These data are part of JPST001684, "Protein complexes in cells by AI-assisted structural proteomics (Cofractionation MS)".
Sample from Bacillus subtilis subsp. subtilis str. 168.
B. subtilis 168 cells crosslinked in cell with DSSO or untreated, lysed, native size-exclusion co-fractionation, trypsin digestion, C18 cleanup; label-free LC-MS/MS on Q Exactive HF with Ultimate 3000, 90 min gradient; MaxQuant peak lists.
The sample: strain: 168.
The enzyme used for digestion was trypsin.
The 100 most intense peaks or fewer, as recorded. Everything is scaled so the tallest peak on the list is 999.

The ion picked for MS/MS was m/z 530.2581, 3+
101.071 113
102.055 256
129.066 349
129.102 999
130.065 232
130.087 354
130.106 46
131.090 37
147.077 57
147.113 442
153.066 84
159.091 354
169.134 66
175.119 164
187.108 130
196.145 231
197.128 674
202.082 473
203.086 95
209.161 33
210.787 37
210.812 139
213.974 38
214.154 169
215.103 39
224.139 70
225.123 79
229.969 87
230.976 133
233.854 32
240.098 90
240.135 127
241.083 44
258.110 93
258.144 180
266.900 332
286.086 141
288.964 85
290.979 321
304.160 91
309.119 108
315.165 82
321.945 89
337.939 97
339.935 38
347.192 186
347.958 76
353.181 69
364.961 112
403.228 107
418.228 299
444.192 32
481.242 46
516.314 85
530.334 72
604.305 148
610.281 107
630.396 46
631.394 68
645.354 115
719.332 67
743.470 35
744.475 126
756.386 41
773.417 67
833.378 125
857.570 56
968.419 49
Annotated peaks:
147.113  y1 +K
347.192  y3 +AE
418.228  y4 +A
604.305  y5 +W
719.332  y6 +D
833.378  y7 +N
481.242  y8++ +K
756.386  b6
129.102  y1-H2O
130.087  y1-NH3
258.144  y2-H2O
130.065  y2-NH3++
224.139  b2-H2O
225.123  b2-NH3
353.181  b3-H2O
610.281  b5-H2O
968.419  b8-NH3
101.071  a1
214.154  a2
102.055  imm(E)
159.091  imm(W)
130.106  y1-H2O isotope
131.090  y1-NH3 isotope
Likeliest peptide: QIEQEKNDWAAEK, 99%
Modifications: none | Monoisotopic mass: 1587.7529 Da | Protein match: Probable flagellar assembly protein FliH (fliH, P23449) | Position in protein: 25-37 | Taxon: Bacillus subtilis | Observed mass: 1587.752 Da | Residues whose order the peaks leave open: Q1-E5, A11-E12